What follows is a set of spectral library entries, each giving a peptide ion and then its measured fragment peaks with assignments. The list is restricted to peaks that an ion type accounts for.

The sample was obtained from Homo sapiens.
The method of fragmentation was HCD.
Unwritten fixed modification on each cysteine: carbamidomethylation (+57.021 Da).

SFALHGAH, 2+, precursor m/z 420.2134
110.072 (20) immonium H
120.082 (18) immonium F
156.078 (26) y1
195.089 (9) internal HG
207.114 (100) a2
209.106 (2) y2-H2O
227.115 (9) y2
235.109 (35) b2
251.152 (5) internal LH
266.127 (14) y3-H2O
284.138 (29) y3
306.147 (16) b3
308.175 (4) internal LHG
322.189 (6) internal ALH
379.213 (11) internal ALHG
403.187 (4) y4-H2O
534.283 (8) y5
605.320 (17) y6
Assignment confidence: high, 98%

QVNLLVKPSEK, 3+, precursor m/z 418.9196
129.102 (71) y1-H2O
130.086 (16) y1-NH3
147.113 (21) y1
200.139 (37) a2
211.108 (16) b2-NH3
228.135 (18) b2
294.672 (9) y5++
314.134 (11) internal PSE
324.164 (13) b3-H2O
325.150 (40) b3-NH3
344.206 (7) y6++
363.188 (13) y3
400.747 (28) y7++
412.915 (55) p-H2O+++
437.251 (43) b4-H2O
438.238 (20) b4-NH3
442.228 (20) y4-H2O
457.289 (10) y8++
460.240 (100) y4
505.798 (13) y9-NH3++
506.298 (16) y9-NH3++ isotope
514.313 (20) y9++
550.335 (30) b5-H2O
588.335 (41) y5
649.400 (17) b6-H2O
687.404 (39) y6
800.487 (26) y7
Assignment confidence: high, 99%